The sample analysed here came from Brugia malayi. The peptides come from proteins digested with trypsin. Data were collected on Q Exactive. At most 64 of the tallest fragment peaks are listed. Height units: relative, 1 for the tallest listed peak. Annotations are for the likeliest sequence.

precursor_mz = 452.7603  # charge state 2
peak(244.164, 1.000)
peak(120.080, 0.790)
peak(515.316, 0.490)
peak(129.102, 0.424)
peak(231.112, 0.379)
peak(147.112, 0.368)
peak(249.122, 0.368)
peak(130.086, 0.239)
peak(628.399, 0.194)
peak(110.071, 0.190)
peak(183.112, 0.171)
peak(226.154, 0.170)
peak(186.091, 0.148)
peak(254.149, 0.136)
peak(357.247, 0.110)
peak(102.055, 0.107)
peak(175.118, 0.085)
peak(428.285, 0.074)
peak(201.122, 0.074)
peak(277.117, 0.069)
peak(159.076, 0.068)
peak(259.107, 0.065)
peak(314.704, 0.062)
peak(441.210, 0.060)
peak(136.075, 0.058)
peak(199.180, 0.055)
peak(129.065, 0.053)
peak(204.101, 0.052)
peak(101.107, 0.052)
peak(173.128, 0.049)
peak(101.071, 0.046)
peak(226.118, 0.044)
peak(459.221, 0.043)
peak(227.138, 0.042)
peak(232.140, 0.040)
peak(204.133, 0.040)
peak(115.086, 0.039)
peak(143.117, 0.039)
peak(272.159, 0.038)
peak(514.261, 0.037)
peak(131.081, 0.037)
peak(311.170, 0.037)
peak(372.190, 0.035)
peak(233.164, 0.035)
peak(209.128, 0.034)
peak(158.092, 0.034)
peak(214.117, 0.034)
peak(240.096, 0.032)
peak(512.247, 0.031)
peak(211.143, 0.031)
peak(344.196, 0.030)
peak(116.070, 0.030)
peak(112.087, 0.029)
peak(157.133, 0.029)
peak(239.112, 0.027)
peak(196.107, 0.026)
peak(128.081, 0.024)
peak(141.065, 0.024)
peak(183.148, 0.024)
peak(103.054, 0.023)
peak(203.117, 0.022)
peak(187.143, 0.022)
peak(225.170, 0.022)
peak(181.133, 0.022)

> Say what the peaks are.
147.112	y1 +K
244.164	y2 +P
357.247	y3 +L
428.285	y4 +A
515.316	y5 +S
628.399	y6 +I
314.704	y6^2
277.117	b2 +EF
129.102	y1-H2O
130.086	y1-NH3
226.154	y2-H2O
227.138	y2-NH3
259.107	b2-H2O
372.190	b3-H2O
459.221	b4-H2O
102.055	a1
249.122	a2
131.081	internal SA-CO
141.065	internal SA-H2O
159.076	internal SA
173.128	internal IS-CO
183.112	internal IS-H2O
183.148	internal LP-CO
201.122	internal IS
211.143	internal LP
254.149	internal ISA-H2O
272.159	internal ISA
101.107	Imm-K
120.080	Imm-F

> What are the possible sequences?
EFISALPK [99%]